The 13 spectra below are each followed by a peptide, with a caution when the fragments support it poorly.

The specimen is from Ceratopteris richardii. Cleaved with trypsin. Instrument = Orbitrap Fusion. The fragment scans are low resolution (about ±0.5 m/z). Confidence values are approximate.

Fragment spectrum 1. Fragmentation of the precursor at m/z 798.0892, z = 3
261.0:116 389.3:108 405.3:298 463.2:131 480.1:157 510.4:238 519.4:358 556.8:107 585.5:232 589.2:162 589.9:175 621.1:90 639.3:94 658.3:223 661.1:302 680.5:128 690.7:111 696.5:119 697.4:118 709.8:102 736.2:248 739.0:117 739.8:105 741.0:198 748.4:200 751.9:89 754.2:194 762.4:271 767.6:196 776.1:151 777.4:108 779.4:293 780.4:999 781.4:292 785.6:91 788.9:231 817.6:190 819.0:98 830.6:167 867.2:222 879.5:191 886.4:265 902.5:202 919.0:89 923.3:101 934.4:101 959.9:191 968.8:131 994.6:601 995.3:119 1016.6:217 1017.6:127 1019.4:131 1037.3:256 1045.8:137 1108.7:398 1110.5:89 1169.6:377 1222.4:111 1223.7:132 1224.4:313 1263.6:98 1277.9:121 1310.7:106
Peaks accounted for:
m/z 994.6: b20++
m/z 1108.7: b11
m/z 1169.6: y11
m/z 519.4: b10++
m/z 661.1: b13++
m/z 405.3: y3
m/z 585.5: y11++
m/z 867.2: b17++
m/z 902.5: b18++
m/z 817.6: b16++
m/z 830.6: y8
m/z 589.2: y5
m/z 1223.7: b12
m/z 1110.5: y21++
Match: N(+0.98)GPVLDDVLLADPEIAVAIAEEK
Match confidence: 70%

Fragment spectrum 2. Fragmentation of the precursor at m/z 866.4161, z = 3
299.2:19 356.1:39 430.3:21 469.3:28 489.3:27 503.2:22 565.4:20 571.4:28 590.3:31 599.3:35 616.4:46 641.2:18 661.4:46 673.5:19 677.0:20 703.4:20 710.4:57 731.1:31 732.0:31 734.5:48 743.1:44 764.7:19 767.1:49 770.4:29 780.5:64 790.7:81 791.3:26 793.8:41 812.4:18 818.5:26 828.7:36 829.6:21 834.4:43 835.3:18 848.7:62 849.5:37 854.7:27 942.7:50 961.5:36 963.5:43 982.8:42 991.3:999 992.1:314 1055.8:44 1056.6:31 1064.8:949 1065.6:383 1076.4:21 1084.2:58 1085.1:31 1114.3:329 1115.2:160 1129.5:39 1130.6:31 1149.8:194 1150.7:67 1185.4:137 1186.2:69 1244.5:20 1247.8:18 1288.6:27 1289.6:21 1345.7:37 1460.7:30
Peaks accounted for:
m/z 1084.2: b20++
m/z 734.5: b13++
m/z 1129.5: y11
m/z 961.5: y9
m/z 1130.6: y11 13C
m/z 571.4: b5
m/z 818.5: b15++
m/z 430.3: y4
m/z 812.4: b7
Match: RSPDDIQGPWEADPAPTSFVPDAK selected as M+1
Match confidence: 60%

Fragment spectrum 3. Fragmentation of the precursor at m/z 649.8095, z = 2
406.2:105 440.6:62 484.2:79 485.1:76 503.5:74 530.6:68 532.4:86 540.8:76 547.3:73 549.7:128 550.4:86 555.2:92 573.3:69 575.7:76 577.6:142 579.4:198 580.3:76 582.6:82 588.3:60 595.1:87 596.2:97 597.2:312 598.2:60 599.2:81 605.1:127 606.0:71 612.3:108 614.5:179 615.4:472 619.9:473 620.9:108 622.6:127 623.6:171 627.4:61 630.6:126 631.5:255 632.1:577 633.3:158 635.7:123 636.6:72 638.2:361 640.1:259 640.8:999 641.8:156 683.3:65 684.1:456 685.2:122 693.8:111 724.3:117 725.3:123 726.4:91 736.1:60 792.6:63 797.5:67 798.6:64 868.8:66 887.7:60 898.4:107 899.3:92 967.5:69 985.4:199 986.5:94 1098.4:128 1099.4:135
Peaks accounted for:
m/z 640.8: p-H2O++
m/z 615.4: b6
m/z 684.1: y6
m/z 597.2: y5
m/z 985.4: y9
m/z 614.5: y11++
m/z 549.7: y10++
m/z 1098.4: y10
m/z 685.2: y6 13C
m/z 898.4: y8
m/z 986.5: y9 13C
m/z 484.2: b5-H2O
m/z 967.5: y9-H2O
m/z 797.5: y7
m/z 598.2: y5 13C
Match: AELSTLSN(+0.98)GDYK
Match confidence: 80%

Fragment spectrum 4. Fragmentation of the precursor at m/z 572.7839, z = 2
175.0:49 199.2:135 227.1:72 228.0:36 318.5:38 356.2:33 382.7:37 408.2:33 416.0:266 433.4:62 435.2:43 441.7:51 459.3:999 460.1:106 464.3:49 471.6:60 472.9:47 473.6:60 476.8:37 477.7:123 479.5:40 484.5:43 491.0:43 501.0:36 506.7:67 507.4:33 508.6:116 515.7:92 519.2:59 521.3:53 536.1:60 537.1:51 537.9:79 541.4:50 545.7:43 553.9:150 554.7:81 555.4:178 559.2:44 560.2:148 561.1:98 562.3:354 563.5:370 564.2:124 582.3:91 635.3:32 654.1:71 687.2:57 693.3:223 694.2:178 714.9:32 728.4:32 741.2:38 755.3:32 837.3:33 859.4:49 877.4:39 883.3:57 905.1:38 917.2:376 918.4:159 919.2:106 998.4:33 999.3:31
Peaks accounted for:
m/z 459.3: y8++
m/z 917.2: y8
m/z 563.5: p-H2O++
m/z 562.3: y5
m/z 416.0: y7++
m/z 693.3: y6
m/z 918.4: y8 13C
m/z 199.2: a2
m/z 564.2: b5-H2O
m/z 515.7: y9++
m/z 582.3: b5
m/z 227.1: b2
m/z 433.4: b4-H2O
m/z 175.0: y1
m/z 837.3: b8-NH3
m/z 635.3: b6-H2O
Match: IISHMASNDR selected as M+1
Match confidence: 99%
Elemental formula: C46H78N16O16S | Order not shown by the fragments: A6-D9

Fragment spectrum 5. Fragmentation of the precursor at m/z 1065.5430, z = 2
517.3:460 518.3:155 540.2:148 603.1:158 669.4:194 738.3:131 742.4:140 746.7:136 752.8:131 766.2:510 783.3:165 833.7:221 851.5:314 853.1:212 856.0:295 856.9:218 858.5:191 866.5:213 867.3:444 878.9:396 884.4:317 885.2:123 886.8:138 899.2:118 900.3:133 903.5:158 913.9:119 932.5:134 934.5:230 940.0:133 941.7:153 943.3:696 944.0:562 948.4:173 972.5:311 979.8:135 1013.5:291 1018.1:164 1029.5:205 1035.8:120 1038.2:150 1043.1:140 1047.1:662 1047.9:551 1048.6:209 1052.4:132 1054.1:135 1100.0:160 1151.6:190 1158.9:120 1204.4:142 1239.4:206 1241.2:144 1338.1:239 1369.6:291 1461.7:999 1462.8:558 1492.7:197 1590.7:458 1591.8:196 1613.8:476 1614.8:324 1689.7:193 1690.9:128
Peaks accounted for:
m/z 1461.7: y14
m/z 943.3: y18++
m/z 1462.8: y14 13C
m/z 766.2: b7
m/z 1613.8: b15
m/z 517.3: y5
m/z 1590.7: y15
m/z 1614.8: b15 13C
m/z 1048.6: b10-H2O
m/z 1591.8: y15 13C
m/z 669.4: b6
m/z 1689.7: y16
m/z 1151.6: y11
m/z 518.3: y5 13C
m/z 540.2: b5
m/z 932.5: y9-NH3
m/z 738.3: a7
m/z 1690.9: y16 13C
Match: MLPVVEPNVSDFDAVPSVSK
Match confidence: 90%
Elemental formula: C95H152N22O31S | Order not shown by the fragments: M1-L2, P3-V4, N8-V9, S10-V15, P16-K20

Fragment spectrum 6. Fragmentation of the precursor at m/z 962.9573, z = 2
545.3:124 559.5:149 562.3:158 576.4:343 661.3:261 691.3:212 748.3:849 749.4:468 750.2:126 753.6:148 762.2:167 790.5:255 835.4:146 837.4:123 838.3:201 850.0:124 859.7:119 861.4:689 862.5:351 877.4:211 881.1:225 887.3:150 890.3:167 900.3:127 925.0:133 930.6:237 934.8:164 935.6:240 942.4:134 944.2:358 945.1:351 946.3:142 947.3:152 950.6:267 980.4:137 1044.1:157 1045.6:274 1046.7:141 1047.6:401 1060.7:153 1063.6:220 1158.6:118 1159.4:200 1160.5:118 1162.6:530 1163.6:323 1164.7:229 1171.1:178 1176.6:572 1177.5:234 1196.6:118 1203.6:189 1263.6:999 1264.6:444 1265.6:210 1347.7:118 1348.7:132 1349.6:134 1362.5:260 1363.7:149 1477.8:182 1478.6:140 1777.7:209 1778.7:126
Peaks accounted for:
m/z 1263.6: y12
m/z 748.3: y7
m/z 861.4: y8
m/z 1176.6: b11
m/z 1162.6: y11
m/z 749.4: y7 13C
m/z 1264.6: y12 13C
m/z 1047.6: y10
m/z 862.5: y8 13C
m/z 576.4: y5
m/z 1163.6: y11 13C
m/z 661.3: b6
m/z 1362.5: y13
m/z 1177.5: b11 13C
m/z 1063.6: b10
m/z 691.3: y6
m/z 877.4: b8
m/z 1777.7: b17
m/z 1477.8: y14
m/z 762.2: b7
m/z 562.3: b5
m/z 1363.7: y13 13C
m/z 1478.6: y14 13C
m/z 1349.6: b13 13C
m/z 1348.7: b13
m/z 1778.7: b17 13C
m/z 1158.6: b11-H2O
Match: M(+15.99)LDADVTDSVIGDGC(+57.02)VIK selected as M+1
Match confidence: 99%
Elemental formula: C79H134N20O31S2 | Order not shown by the fragments: M1-A4, S9-V10, G14-I17

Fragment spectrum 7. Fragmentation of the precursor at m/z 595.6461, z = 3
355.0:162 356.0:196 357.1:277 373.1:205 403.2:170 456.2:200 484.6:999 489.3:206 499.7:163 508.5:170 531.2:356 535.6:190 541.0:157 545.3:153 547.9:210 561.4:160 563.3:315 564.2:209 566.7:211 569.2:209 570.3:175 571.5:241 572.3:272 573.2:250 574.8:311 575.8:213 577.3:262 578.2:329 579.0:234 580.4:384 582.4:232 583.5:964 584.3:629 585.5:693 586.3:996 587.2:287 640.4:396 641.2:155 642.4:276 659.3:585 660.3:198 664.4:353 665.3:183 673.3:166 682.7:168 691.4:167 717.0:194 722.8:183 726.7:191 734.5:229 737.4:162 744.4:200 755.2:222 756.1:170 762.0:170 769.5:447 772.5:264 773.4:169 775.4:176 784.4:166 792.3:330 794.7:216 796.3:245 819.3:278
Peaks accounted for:
m/z 659.3: y5
m/z 769.5: b7
m/z 640.4: b6
m/z 531.2: y4
m/z 563.3: b10++
m/z 357.1: b3
m/z 772.5: y6
m/z 569.2: b5
m/z 456.2: b4
m/z 660.3: y5 13C
m/z 508.5: y8++
m/z 403.2: y3
m/z 773.4: y6 13C
m/z 691.4: b12++
m/z 641.2: b6 13C
Match: IQDVLAEDQLQQQQK selected as M+1
Match confidence: 99%
Elemental formula: C75H126N22O28 | Order not shown by the fragments: I1-D3, D8-Q9, Q13-K15

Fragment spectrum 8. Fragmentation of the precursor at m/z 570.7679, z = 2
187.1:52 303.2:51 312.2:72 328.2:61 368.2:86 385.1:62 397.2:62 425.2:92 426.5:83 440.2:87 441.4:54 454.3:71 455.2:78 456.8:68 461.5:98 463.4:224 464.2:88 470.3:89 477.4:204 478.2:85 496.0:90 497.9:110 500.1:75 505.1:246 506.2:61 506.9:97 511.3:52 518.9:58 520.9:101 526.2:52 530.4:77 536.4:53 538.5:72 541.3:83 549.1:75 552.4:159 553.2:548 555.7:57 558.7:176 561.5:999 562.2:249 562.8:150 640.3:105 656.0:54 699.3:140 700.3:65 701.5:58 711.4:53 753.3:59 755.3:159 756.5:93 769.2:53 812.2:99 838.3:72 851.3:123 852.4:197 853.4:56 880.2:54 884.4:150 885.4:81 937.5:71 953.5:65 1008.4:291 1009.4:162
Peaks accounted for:
m/z 561.5: p-H2O++
m/z 553.2: y5
m/z 1008.4: b11
m/z 1009.4: b11 13C
m/z 884.4: y8
m/z 640.3: y6
m/z 506.9: y10++
m/z 440.2: y4
m/z 885.4: y8 13C
m/z 838.3: b9
m/z 769.2: y7
m/z 536.4: y5-NH3
m/z 187.1: y2-NH3
m/z 303.2: y3
Match: GAGADESLHVAN
Match confidence: 99%
Elemental formula: C46H73N15O19 | Order not shown by the fragments: G1-A2, G3-A4, V10-A11

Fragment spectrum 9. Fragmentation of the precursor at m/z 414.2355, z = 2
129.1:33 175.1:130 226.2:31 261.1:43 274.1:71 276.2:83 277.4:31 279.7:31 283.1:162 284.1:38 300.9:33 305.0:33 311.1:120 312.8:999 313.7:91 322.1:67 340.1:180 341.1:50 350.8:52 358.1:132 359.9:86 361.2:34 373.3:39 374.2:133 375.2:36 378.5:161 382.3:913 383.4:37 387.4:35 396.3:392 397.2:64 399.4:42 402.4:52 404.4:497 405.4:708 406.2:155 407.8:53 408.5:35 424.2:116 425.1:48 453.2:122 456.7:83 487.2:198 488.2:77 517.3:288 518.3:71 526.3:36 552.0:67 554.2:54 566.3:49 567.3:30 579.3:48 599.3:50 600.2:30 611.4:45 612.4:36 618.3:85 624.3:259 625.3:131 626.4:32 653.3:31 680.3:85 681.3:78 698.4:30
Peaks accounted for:
m/z 312.8: y5++
m/z 404.4: p-H2O++
m/z 624.3: y5
m/z 487.2: y4
m/z 340.1: b3
m/z 378.5: y6++
m/z 374.2: y3
m/z 625.3: y5 13C
m/z 175.1: a2
m/z 453.2: b4
m/z 680.3: b6
m/z 488.2: y4 13C
m/z 322.1: b3-H2O
m/z 566.3: b5
m/z 261.1: y2
m/z 375.2: y3 13C
m/z 129.1: y1-H2O
Match: AMHIINK selected as M+1
Match confidence: 99%
Elemental formula: C36H63N11O9S | Order not shown by the fragments: none

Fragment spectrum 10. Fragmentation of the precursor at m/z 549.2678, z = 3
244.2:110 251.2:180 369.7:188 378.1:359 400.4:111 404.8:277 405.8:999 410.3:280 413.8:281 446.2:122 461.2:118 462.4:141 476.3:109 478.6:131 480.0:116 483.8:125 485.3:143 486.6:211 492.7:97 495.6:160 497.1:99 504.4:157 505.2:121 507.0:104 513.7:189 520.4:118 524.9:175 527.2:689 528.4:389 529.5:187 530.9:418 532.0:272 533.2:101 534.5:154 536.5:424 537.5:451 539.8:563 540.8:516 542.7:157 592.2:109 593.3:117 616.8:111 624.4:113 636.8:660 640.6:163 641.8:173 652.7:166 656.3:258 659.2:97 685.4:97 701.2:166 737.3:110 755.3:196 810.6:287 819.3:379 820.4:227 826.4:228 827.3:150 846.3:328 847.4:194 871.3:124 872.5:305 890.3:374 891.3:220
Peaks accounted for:
m/z 527.2: y4
m/z 819.3: y6
m/z 890.3: y7
m/z 378.1: b7++
m/z 413.8: b8++
m/z 410.3: y6++
m/z 656.3: y5
m/z 826.4: b8
m/z 820.4: y6 13C
m/z 891.3: y7 13C
m/z 755.3: b7
m/z 701.2: b12++
m/z 827.3: b8 13C
m/z 616.8: y10++
m/z 244.2: y2
m/z 737.3: b7-H2O
Match: MGHSQTLAYEPWPK selected as M+1
Match confidence: 99%
Elemental formula: C75H109N19O21S | Order not shown by the fragments: M1-S4, Q5-L7, P11-W12, P13-K14

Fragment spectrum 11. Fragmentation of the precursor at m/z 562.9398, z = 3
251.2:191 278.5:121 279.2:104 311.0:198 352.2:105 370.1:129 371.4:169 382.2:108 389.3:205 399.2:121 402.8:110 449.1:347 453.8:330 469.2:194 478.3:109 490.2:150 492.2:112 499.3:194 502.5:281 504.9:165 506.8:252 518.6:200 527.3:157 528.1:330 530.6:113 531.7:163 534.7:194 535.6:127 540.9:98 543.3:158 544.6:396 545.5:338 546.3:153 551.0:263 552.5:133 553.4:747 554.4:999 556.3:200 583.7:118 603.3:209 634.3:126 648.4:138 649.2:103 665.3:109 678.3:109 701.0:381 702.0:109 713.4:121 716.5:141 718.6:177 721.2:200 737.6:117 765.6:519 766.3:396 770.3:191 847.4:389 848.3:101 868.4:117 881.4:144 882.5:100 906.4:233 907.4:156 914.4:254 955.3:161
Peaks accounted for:
m/z 765.6: y12++
m/z 701.0: y11++
m/z 449.1: b4
m/z 502.5: y4 or y8++
m/z 389.3: y3
m/z 713.4: b12++
m/z 665.3: b6-H2O
Match: GVEYAYKEEDLQNK selected as M+1
Match confidence: 99%
Elemental formula: C74H112N18O27 | Order not shown by the fragments: G1-V2, A5-L11, N13-K14

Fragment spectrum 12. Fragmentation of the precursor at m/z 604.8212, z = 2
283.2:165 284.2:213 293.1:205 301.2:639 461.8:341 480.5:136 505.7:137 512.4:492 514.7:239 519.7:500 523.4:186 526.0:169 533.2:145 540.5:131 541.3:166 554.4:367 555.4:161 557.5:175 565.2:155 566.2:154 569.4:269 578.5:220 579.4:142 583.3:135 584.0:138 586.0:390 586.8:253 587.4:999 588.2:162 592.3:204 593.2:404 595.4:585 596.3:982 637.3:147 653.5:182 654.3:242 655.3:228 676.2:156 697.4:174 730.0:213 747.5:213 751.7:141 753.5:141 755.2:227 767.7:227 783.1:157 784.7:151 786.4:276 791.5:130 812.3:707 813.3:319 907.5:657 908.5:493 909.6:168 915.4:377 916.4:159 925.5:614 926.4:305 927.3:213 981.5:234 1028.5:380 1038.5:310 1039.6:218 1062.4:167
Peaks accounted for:
m/z 812.3: y7
m/z 925.5: y8
m/z 519.7: y9++
m/z 512.4: y4 or b5
m/z 813.3: y7 13C
m/z 1038.5: y9
m/z 926.4: y8 13C
m/z 1039.6: y9 13C
m/z 284.2: b3
m/z 697.4: y6 or b7
m/z 583.3: b6
Match: VAILN(+0.98)ANYMAK
Match confidence: 75%
Other possibilities: VAILNAN(+0.98)YMAK 20%
The site of the modification is ambiguous.

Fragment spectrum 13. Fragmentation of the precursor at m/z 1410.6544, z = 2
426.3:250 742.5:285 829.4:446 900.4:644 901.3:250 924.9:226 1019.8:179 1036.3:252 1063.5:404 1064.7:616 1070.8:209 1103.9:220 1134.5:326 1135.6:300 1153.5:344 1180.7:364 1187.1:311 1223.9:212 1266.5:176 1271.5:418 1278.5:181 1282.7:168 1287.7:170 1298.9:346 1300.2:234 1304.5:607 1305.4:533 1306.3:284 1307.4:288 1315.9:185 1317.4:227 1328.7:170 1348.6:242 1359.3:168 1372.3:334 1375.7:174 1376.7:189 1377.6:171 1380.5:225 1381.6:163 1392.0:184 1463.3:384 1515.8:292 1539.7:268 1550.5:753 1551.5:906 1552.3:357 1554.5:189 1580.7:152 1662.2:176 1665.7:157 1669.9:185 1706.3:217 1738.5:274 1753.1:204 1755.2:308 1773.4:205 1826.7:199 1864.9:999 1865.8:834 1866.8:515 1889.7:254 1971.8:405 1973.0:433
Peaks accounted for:
m/z 1864.9: y18
m/z 1865.8: y18 13C
m/z 900.4: y9
m/z 1304.5: y13
m/z 1305.4: y13 13C
m/z 829.4: y8
m/z 1063.5: y10
m/z 1134.5: y11
m/z 1515.8: b12
m/z 742.5: y7
m/z 426.3: y4
m/z 901.3: y9 13C
m/z 1375.7: y14
m/z 1328.7: y24++
Match: YWITFDEPNDYAGLAYASTQSPPGR selected as M+1
Match confidence: 90%
Elemental formula: C129H179N31O41 | Order not shown by the fragments: W2-E7, P8-Y11, G13-L14, T19-S21, P22-R25